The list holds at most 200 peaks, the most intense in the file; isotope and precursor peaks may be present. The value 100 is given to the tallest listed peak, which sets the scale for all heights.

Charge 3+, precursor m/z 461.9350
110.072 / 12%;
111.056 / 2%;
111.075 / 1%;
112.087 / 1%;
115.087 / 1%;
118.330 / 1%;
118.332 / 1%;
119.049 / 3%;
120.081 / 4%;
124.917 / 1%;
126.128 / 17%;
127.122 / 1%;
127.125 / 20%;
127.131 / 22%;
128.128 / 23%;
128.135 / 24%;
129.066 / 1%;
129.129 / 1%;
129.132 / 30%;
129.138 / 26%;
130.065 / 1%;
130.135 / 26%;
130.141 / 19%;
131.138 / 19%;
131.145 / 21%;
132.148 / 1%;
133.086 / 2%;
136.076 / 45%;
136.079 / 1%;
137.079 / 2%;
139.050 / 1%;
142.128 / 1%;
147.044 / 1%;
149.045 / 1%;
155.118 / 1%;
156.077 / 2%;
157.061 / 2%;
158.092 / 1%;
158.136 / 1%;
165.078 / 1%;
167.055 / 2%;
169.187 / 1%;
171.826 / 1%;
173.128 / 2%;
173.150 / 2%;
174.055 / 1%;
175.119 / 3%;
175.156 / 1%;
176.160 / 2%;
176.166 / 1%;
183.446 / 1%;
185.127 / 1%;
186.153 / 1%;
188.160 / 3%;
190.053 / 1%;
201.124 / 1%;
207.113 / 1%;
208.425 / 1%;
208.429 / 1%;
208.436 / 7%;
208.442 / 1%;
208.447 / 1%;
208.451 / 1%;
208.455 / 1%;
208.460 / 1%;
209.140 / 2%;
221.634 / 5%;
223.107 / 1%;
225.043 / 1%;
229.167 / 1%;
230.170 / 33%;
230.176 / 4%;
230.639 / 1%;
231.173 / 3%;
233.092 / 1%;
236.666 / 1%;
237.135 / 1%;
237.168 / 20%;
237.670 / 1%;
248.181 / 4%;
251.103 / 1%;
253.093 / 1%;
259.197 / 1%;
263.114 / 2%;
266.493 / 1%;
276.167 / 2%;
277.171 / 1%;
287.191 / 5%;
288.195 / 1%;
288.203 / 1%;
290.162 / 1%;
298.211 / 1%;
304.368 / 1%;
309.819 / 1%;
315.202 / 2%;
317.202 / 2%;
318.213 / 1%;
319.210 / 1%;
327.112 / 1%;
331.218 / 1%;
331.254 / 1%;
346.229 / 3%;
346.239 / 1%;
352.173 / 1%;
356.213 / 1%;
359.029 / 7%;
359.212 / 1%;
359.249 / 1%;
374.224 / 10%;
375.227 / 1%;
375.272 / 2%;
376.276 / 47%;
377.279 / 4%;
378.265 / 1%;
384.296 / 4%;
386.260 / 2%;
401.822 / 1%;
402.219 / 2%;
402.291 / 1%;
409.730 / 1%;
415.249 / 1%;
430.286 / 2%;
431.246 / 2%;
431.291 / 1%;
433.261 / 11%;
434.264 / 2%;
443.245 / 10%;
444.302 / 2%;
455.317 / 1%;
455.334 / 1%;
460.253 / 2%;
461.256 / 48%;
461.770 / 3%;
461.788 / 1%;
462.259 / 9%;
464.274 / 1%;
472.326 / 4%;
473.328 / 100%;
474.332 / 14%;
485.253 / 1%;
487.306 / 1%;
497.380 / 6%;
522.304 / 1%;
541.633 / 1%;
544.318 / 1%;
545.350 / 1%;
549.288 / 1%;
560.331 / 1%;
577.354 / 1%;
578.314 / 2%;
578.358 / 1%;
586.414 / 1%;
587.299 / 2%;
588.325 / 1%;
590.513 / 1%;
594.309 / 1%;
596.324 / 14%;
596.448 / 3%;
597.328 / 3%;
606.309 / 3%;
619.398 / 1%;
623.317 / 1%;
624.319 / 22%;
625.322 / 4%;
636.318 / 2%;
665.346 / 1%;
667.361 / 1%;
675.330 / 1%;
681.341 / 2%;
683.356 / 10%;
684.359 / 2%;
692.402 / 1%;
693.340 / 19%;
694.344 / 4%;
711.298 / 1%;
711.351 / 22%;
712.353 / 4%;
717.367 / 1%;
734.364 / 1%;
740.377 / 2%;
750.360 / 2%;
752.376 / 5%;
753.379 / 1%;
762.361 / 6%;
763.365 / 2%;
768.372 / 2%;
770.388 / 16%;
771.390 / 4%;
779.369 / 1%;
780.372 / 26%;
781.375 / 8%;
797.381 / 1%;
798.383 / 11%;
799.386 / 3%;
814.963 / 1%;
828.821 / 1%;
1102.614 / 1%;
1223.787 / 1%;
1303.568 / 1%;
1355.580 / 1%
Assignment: (tmt)-GSSYSSIPK(tmt)
Conf.: 0.99
Close rivals: none found
Chemical formula: C56[13C]8H104N12[15N]2O19; Calculated monoisotopic mass: 1382.7811 Da; Explained intensity: 73%; Protein match: Filamin-C (FLNC, Q14315); Position in protein: 2622-2630; Observed mass: 1382.783 Da
Fragment assignments:
- 376.276: y1
- 473.328: y2
- 237.168: y2++
- 586.414: y3
- 287.191: b1
- 374.224: b2
- 624.319: b4
- 711.351: b5
- 798.383: b6
- 359.249: y1-NH3
- 455.317: y2-H2O
- 356.213: b2-H2O
- 443.245: b3-H2O
- 606.309: b4-H2O
- 693.340: b5-H2O
- 780.372: b6-H2O
- 259.197: a1
- 346.229: a2
- 433.261: a3
- 596.324: a4
- 683.356: a5
- 770.388: a6
- 692.402: precursor++
- 173.128: SI-CO internal
- 201.124: SI internal
- 223.107: SY-CO internal
- 233.092: SY-H2O internal
- 251.103: SY internal
- 136.076: imm. Y
- 230.170: intact tag
- 126.128: reporter
- 127.122: reporter
- 127.125: reporter
- 127.131: reporter
- 128.128: reporter
- 128.135: reporter
- 129.129: reporter
- 129.132: reporter
- 129.138: reporter
- 130.135: reporter
- 130.141: reporter
- 131.138: reporter
- 131.145: reporter
- 132.148: reporter M+1
- 137.079: imm. Y M+1
- 231.173: intact tag M+1
- 237.670: y2++ M+1
- 288.195: b1 M+1
- 375.227: b2 M+1
- 377.279: y1 M+1
- 434.264: a3 M+1
- 474.332: y2 M+1
- 597.328: a4 M+1
- 625.322: b4 M+1
- 684.359: a5 M+1
- 694.344: b5-H2O M+1
- 712.353: b5 M+1
- 771.390: a6 M+1
- 781.375: b6-H2O M+1
- 799.386: b6 M+1

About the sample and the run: This sample is of Homo sapiens origin. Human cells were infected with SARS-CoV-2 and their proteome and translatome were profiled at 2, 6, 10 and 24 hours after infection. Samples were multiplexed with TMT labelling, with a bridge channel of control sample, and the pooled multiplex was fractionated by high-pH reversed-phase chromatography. Experimental condition: run type: fraction series; material: cells; fraction: 4. Digestion: trypsin. Instrument and fragmentation method: Q Exactive HF, HCD.